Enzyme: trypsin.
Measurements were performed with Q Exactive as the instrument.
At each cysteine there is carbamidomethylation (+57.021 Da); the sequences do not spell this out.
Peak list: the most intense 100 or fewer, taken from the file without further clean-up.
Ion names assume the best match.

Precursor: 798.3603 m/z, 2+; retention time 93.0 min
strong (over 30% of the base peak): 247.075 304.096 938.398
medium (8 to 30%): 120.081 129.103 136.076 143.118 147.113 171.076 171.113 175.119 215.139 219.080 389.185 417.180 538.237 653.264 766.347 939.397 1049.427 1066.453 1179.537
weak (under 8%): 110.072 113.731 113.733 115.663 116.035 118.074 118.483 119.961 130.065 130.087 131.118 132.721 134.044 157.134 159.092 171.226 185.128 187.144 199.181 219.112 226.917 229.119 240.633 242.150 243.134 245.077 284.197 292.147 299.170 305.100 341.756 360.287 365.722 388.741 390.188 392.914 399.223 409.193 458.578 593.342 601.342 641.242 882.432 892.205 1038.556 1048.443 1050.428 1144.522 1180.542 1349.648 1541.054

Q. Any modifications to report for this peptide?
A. None to report.

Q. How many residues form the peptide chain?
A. It contains 14 residues.

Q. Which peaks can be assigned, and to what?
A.
* 129.10 = y1-H2O
* 130.09 = y1-NH3
* 143.12 = internal GL-CO
* 147.11 = y1
* 171.11 = internal GL
* 219.08 = a2
* 229.12 = internal DI
* 242.15 = internal LQ
* 245.08 = internal DE
* 247.08 = b2
* 284.20 = internal GLL
* 299.17 = internal LQG
* 304.10 = b3
* 305.10 = b3 isotope
* 389.19 = a4
* 390.19 = a4 isotope
* 409.19 = y3
* 417.18 = b4
* 538.24 = y4
* 653.26 = y5
* 766.35 = y6
* 938.40 = y8
* 939.40 = y8 isotope
* 1048.44 = y9-H2O
* 1049.43 = y9-NH3
* 1050.43 = y9-NH3 isotope
* 1066.45 = y9
* 1179.54 = y10
* 1180.54 = y10 isotope
* 1349.65 = y12

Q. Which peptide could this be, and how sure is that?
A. DMGLLQGDIDEMMK
Chance of being right: 0.99

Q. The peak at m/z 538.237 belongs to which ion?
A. It is y4 at m/z 538.237: the last 4 residues (EMMK), charge 1+.

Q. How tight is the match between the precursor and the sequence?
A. The error is +1.2 ppm, given a calculated m/z of 798.3593.

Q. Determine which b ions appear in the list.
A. b2, b3 and b4.